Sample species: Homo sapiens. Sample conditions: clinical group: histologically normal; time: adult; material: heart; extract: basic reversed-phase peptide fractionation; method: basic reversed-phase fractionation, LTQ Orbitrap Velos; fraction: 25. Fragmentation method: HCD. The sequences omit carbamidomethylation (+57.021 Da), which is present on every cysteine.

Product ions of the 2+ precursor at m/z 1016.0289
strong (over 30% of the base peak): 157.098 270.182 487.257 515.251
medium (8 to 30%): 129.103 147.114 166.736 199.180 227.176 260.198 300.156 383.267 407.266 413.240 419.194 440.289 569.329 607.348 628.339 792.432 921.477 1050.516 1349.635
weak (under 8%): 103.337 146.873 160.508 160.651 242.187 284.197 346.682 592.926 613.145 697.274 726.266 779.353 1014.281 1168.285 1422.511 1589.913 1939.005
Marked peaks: 147.114 is y1; 260.198 is y2; 407.266 is y3; 607.348 is y5; 792.432 is y7; 921.477 is y8; 1050.516 is y9; 1349.635 is y13; 157.098 is b1; 270.182 is b2; 383.267 is b3; 440.289 is b4; 569.329 is b5; 129.103 is a1; 242.187 is a2; 199.180 is internal-LI-CO; 227.176 is internal-LI; 284.197 is internal-LIG; 300.156 is internal-IGE; 413.240 is internal-LIGE; 419.194 is internal-AAEF
Rank 1: [Carbamyl]-ILIGEIGGNAEENAAEFLK
ID confidence: secure
Precursor error: +5.5 ppm
Bond coverage: 13 of 18
Species: Homo sapiens